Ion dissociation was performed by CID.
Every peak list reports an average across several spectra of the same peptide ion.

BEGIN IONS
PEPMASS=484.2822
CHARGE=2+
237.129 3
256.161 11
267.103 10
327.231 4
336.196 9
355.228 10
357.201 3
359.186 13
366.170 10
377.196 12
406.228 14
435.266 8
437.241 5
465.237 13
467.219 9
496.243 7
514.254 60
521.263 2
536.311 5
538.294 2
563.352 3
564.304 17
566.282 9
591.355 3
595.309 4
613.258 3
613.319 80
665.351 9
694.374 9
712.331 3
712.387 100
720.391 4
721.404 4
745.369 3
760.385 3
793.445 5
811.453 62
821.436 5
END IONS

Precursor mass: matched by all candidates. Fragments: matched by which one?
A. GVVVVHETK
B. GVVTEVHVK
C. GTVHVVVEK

Select A (GVVVVHETK).

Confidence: 0.99
Assignments: 237.129 VH internal, 256.161 b3, 267.103 HE internal, 327.231 a4, 336.196 VVH internal, 355.228 b4, 359.186 y3-H2O, 366.170 VHE internal, 377.196 y3, 406.228 y7++, 435.266 VVVH internal, 465.237 VVHE internal, 467.219 VHET internal, 496.243 y4-H2O, 514.254 y4, 563.352 a6, 591.355 b6, 595.309 y5-H2O, 613.319 y5, 694.374 y6-H2O, 712.387 y6, 720.391 b7, 793.445 y7-H2O, 811.453 y7, 821.436 b8